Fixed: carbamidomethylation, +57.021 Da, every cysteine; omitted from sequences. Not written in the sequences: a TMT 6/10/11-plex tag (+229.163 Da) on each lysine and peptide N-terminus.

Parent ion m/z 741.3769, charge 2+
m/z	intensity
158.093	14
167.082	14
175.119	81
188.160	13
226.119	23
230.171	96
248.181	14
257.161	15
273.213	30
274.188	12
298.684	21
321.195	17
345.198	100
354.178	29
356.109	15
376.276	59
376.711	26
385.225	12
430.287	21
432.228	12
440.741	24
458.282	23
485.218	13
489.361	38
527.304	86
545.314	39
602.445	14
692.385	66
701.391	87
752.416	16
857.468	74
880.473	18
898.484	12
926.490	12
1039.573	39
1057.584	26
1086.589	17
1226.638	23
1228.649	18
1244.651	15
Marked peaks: 175.12 is y_1 | 274.19 is y_2 | 857.47 is y_7 | 345.20 is b_1 | 458.28 is b_2 | 158.09 is y_1-NH3 | 257.16 is y_2-NH3 | 926.49 is y_8-H3PO4 | 1039.57 is y_9-H3PO4 | 527.30 is b_3-H3PO4 | 752.42 is b_5-H3PO4 | 880.47 is b_6-H3PO4 | 430.29 is a_2 | 692.39 is prec-H3PO4 2+ | 226.12 is int(PQ) | 354.18 is int(PQQ) | 485.22 is int(PQQM) | 230.17 is cleaved tag
Top candidate: DLS[Phospho]PQQMVVR
Estimated confidence: secure
Modified residues: phosphorylation on S3 | Calculated monoisotopic mass: 1480.7312 Da | Bonds covered: 5 of 9 | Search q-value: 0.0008 | Precursor neutral mass: 1480.739 Da | Order not shown by the fragments: P4-V8

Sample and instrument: Source organism: Mus musculus. Experimental condition: material: cultured cortical neurons; time: 14-15 days in vitro; medium: Basal Medium Eagle with B-27, FBS, glucose, L-glutamine; extract: phosphopeptide enrichment; mixed conditions: control vector (channels 126-128C) and Slk knockdown shRNA (channels 129N-131). Protease: trypsin. The instrument was Q Exactive, and the fragmentation method was HCD.